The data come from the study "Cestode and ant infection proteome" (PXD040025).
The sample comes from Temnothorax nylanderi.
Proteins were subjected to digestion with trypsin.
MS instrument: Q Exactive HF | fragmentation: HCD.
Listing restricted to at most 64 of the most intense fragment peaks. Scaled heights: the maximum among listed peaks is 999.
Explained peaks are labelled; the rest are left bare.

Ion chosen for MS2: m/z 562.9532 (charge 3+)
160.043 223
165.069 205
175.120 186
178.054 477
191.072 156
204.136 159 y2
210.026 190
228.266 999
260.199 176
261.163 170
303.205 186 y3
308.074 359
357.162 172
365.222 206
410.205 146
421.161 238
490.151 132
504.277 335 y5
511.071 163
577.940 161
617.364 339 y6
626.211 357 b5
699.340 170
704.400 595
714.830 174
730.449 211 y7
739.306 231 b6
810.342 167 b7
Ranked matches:
1. [+57.0215]-DHSDNLAFLLSNVGK: 55%
2. DH[+57.0215]SDNLAFLLSNVGK: 10%